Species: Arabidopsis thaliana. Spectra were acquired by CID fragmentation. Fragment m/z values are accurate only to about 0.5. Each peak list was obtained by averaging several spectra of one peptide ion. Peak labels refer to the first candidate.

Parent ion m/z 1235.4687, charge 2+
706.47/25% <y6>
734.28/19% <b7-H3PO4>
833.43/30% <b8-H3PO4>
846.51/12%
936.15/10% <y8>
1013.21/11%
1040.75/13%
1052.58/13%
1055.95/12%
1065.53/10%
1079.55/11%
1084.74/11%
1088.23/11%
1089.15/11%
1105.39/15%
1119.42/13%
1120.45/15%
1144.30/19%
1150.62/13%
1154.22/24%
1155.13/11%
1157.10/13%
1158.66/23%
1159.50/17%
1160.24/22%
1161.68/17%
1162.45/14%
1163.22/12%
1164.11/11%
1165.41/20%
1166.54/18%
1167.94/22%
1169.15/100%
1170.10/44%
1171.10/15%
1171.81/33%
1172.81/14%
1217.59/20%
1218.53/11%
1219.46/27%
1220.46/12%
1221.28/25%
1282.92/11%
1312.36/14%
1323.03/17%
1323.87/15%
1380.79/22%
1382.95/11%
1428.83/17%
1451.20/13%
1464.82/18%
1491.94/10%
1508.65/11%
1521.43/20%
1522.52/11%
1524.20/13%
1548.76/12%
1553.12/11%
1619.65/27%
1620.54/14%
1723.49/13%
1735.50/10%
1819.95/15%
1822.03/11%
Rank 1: [Dimethyl]-S[Phospho]FSVSDTVGNSDDDDDGEDETK[Dimethyl] (prob. 30%); [Dimethyl]-SFSVS[Phospho]DTVGNSDDDDDGEDETK[Dimethyl] (prob. 25%); [Dimethyl]-SFSVSDT[Phospho]VGNSDDDDDGEDETK[Dimethyl] (prob. 15%); [Dimethyl]-SFS[Phospho]VSDTVGNSDDDDDGEDETK[Dimethyl] (prob. 15%)
The doubt is over which residue is modified.
Protein: Peptidyl-prolyl cis-trans isomerase CYP57 (CYP57, Q6Q152) | Location: 275-296